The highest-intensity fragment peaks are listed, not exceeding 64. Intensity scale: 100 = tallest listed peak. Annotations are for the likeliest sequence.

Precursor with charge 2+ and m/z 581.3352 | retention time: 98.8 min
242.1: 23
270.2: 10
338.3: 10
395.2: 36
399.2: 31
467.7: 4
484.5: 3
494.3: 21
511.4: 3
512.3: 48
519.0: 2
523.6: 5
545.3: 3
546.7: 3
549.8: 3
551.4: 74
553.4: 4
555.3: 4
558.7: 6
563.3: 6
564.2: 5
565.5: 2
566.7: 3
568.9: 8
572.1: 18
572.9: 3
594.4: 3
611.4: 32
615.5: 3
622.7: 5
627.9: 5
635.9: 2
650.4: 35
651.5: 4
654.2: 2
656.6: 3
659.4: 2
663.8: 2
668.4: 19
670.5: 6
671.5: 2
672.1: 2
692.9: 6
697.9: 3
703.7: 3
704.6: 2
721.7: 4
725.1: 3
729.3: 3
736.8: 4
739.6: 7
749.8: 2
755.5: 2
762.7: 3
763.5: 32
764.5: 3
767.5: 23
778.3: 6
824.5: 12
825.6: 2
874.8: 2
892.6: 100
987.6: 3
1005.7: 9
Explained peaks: 338.3 y2, 395.2 y3, 494.3 y4, 551.4 y5, 650.4 y6, 763.5 y7, 892.6 y8, 1005.7 y9, 270.2 b2, 399.2 b3, 512.3 b4, 611.4 b5, 668.4 b6, 767.5 b7, 824.5 b8, 242.1 a2, 572.1 precursor-H2O^2+, 651.5 y6 isotope, 764.5 y7 isotope, 825.6 b8 isotope
Sequence: [+57.0215]-VLELVGVGYR (0.90)
Theoretical neutral mass: 1160.6554 Da | Backbone bonds with an ion: 8 of 9 | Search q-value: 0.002 | Protein: Large ribosomal subunit protein uL6 (rplF, A6QJ77) | Protein's organism: Staphylococcus aureus | Order not shown by the fragments: Y9-R10

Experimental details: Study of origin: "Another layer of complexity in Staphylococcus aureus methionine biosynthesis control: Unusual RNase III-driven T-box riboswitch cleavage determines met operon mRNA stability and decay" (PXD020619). The sample comes from Staphylococcus aureus subsp. aureus str. Newman. The proteins underwent trypsin digestion. Fragmentation method: CID. The fragment scans are low resolution (about ±0.5 m/z).